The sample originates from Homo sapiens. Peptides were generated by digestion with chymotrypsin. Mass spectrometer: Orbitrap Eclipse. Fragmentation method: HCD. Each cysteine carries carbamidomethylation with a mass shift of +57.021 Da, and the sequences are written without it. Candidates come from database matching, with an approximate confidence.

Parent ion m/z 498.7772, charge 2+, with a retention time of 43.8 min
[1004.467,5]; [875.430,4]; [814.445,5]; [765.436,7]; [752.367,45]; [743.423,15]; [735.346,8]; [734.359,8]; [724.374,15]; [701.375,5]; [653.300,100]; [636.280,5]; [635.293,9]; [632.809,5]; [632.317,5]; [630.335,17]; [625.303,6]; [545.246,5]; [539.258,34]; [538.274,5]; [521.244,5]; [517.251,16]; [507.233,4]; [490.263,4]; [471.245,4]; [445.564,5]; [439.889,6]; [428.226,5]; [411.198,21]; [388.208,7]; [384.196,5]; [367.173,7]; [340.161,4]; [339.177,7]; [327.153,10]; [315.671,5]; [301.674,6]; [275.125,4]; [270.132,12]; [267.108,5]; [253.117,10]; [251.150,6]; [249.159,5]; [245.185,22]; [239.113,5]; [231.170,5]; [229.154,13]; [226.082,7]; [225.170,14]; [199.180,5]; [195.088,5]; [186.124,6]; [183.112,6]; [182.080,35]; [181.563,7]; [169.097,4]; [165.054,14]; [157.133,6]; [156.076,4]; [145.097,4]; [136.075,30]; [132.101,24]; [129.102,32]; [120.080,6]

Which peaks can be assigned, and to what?
y1 at 132.10, y2 at 245.19, b2 at 239.11, b3 at 340.16, b4 at 411.20, b5 at 539.26, b5++ at 270.13, b6 at 653.30, b6++ at 327.15, b7 at 752.37, b5-H2O at 521.24, b6-H2O at 635.29, b7-H2O at 734.36, b7-NH3 at 735.35, a6 at 625.30, a7 at 724.37, prec-NH3++ at 490.26

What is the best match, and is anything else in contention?
- HTTAQNVLL [confident, 99%]

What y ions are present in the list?
y1 and y2.

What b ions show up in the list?
b2, b3, b4, b5, b6 and b7.

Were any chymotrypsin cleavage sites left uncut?
1; cleavage was missed after L8.